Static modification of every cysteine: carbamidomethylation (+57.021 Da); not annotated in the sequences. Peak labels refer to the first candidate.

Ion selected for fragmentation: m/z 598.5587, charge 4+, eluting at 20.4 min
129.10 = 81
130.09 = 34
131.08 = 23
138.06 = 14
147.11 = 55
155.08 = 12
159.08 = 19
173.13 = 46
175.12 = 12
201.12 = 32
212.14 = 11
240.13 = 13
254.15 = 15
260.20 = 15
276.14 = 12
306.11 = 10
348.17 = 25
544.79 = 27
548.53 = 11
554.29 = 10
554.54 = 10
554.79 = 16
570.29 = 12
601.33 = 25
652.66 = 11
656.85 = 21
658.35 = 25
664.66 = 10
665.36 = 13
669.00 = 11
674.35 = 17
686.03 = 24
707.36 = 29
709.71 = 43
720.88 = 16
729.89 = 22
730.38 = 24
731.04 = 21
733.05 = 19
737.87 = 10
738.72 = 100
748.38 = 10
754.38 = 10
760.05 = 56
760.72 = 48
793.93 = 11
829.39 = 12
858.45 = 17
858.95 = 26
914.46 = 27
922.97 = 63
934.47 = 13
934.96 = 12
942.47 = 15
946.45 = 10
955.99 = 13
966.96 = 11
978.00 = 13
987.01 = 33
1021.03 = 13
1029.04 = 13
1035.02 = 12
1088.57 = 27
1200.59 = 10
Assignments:
- y(1), 147.11
- y(2), 260.20
- y(9), 1088.57
- y(9)(2+), 544.79
- y(10)(2+), 601.33
- y(11)(2+), 665.36
- y(12)(2+), 729.89
- y(13)(2+), 793.93
- y(14)(2+), 858.45
- y(15)(2+), 922.97
- y(16)(2+), 987.01
- y(16)(3+), 658.35
- y(17)(3+), 707.36
- y(18)(3+), 731.04
- y(18)(4+), 548.53
- y(19)(3+), 760.05
- y(19)(4+), 570.29
- b(2), 201.12
- y(1)-H2O, 129.10
- y(1)-NH3, 130.09
- y(11)-NH3(2+), 656.85
- y(12)-H2O(2+), 720.88
- y(15)-NH3(2+), 914.46
- y(16)-H2O(2+), 978.00
- b(3)-H2O, 254.15
- a(2), 173.13
- internal-SA-CO, 131.08
- internal-SA, 159.08
- internal-M[Oxidation]K, 276.14
- internal-SAM[Oxidation], 306.11
- y(14)(2+)+i, 858.95
Call: ISAM[Oxidation]KEEKEQLSAERQEQIK (99%)
Calculated mass: 2390.2111 Da | Error: -2.3 ppm | Intensity explained: 59% | Source protein: Structural maintenance of chromosomes protein 3 (SMC3, Q9UQE7) | Residues: 281-300 | Precursor neutral mass: 2390.206 Da | Stretches of unproven order: S12-Q18

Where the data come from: Sample: Homo sapiens. Experimental condition: clinical group: histologically normal; time: fetal; material: ovary; extract: basic reversed-phase peptide fractionation; method: basic reversed-phase fractionation, LTQ Orbitrap Elite; fraction: 22. For digestion, trypsin was used. Fragmentation was carried out by HCD.